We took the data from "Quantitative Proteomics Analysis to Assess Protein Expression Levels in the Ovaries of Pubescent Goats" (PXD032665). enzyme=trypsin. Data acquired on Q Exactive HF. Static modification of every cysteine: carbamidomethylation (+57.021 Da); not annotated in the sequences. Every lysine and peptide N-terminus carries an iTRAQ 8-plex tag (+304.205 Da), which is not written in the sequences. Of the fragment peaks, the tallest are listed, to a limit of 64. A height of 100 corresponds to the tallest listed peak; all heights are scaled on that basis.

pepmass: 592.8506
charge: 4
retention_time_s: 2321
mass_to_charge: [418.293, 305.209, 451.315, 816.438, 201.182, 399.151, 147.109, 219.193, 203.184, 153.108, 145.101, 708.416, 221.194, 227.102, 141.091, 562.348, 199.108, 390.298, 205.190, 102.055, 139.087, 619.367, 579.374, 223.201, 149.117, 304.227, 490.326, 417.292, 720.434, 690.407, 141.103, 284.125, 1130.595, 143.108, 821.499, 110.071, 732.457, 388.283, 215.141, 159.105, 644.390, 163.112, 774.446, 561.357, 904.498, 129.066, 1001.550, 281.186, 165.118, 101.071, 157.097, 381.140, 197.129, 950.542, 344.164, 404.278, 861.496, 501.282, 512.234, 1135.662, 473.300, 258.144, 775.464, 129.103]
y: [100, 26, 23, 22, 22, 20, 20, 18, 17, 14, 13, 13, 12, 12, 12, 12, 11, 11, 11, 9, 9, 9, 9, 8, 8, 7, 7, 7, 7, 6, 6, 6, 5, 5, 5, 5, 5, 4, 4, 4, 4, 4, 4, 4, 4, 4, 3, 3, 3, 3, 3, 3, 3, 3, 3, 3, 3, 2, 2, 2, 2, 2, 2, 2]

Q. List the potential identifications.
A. LPEGDLGKEIEQK
Probability: 0.99
Lower-ranked matches: -

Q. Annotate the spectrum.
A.
101.07 imm. Q
102.06 imm. E
284.13 PEG internal
305.21 whole tag
390.30 a1
399.15 PEGD internal
418.29 b1
451.32 y1
512.23 PEGDL internal
562.35 y2-17
579.37 y2
619.37 GKE internal
644.39 b3
690.41 y3-18
708.42 y3
720.43 y7^2
732.46 LGKE internal
774.45 b9^2
816.44 b5
821.50 y4
950.54 y5

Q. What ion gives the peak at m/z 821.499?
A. m/z 821.499 is identified as y4, representing the last 4 residues (IEQK), charge 1+.

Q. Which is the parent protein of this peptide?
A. Eukaryotic translation initiation factor 5A (EIF5A, A0A8C2SHK4), residues 143 to 155.